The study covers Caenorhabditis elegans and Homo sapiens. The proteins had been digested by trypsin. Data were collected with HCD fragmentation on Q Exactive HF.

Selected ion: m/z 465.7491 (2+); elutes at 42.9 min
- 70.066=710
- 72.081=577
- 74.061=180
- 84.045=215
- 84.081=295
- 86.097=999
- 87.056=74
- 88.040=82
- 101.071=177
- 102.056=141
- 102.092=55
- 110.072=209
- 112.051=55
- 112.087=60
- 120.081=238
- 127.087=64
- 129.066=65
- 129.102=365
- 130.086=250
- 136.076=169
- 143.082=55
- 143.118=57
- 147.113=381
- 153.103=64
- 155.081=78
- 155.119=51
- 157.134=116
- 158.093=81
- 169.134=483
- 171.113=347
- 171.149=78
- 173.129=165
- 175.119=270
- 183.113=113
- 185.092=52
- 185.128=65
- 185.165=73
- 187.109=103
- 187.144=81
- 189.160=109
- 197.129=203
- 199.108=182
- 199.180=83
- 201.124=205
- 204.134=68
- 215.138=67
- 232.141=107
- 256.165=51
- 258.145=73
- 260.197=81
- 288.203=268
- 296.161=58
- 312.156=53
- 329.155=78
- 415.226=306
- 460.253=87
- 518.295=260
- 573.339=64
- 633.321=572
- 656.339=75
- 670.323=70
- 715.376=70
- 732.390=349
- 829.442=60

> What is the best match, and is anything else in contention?
TPVDTEIR, very strong

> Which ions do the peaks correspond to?
y1 +R at 175.12; y2 +I at 288.20; y4 +TE at 518.30; y5 +D at 633.32; y6 +V at 732.39; y7 +P at 829.44; y7^2 at 415.23; b2 +TP at 199.11; y1-NH3 at 158.09; a1 at 74.06; a2 at 171.11; internal PV-CO at 169.13; internal PV at 197.13; internal PVD at 312.16; immonium P at 70.07; immonium V at 72.08; immonium E-H2O at 84.05; immonium L/I at 86.10; immonium D at 88.04; immonium E at 102.06; immonium R-NH3 at 112.09

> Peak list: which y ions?
y1, y2, y4, y5, y6 and y7.

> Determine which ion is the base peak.
Peak m/z 86.097 -> immonium L/I: the immonium ion of leucine or isoleucine.

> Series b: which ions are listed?
b2.